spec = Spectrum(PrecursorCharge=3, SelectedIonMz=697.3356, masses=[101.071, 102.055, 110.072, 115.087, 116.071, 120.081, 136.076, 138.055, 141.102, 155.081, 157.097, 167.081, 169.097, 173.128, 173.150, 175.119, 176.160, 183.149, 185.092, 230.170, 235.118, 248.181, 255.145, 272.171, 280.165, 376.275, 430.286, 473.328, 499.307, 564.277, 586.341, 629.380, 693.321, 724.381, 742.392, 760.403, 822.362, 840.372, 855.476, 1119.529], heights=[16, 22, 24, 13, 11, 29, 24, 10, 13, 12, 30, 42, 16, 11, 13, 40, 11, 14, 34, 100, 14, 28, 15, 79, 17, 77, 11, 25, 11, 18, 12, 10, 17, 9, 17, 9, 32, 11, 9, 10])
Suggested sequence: [TMT6plex]-TVS[Phospho]SSSLPSLEEYEPR
Confidence: 0.55
Other possibilities: [TMT6plex]-TVSS[Phospho]SSLPSLEEYEPR [0.25]; [TMT6plex]-TVSSS[Phospho]SLPSLEEYEPR [0.10]; [TMT6plex]-TVSSSS[Phospho]LPSLEEYEPR [0.05]
Too few site-determining ions to place the modification firmly.
Protein: Probable helicase with zinc finger domain (HELZ, P42694)
Residues: 1736-1751
Neutral mass: 2088.985 Da
Matched peaks, taking the likeliest candidate:
mz,ion
102.06,immonium E
136.08,immonium Y
175.12,y1
230.17,whole tag
255.15,y2-NH3
272.17,y2
430.29,b2
499.31,b3-H3PO4
564.28,y4
586.34,b4-H3PO4
693.32,y5
760.40,b6-H3PO4
822.36,y6
840.37,b6-H2O
1119.53,y9

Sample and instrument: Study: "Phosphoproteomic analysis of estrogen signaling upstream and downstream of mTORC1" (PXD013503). Derived from Homo sapiens. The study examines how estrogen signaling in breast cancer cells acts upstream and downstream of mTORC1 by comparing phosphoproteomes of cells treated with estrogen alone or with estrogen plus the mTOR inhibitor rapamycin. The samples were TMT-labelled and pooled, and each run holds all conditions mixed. The mass spectrometer used for acquisition was Q Exactive.